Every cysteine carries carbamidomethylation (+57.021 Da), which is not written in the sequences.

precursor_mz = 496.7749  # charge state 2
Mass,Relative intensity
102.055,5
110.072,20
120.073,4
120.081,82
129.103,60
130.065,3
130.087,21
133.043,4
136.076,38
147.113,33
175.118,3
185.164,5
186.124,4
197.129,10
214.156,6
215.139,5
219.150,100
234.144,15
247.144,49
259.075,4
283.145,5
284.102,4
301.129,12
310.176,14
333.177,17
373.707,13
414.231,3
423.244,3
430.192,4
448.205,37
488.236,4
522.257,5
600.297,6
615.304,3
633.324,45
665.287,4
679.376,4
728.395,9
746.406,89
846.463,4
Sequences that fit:
- FVIGKN(deam)GEK (0.99)
Modifications: deamidation on N6; Chemical formula: C45H73N11O14; Precursor error: +1.4 ppm; Explained intensity: 76%; Bonds covered: 6 of 8; From protein: Vigilin (HDLBP, Q00341); Location: 164-172; Protein's organism: Homo sapiens; Observed mass: 991.535 Da; Order not fixed by the main ion series: G4-K5, G7-E8
Peak identities: E immonium 102.055, F immonium 120.081, y1-H2O 129.103, y1-NH3 130.087, y1 147.113, int(GK) 186.124, a2 219.150, b2 247.144, y3 333.177, y7^2+ 373.707, y8-H2O^2+ 414.231, y8^2+ 423.244, y4-H2O 430.192, y4 448.205, y6 633.324, y7-H2O 728.395, y7 746.406

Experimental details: The sample originates from Homo sapiens. Sample conditions: strain: MCF7; material: cell line. Digested with trypsin. The spectra were recorded with HCD fragmentation.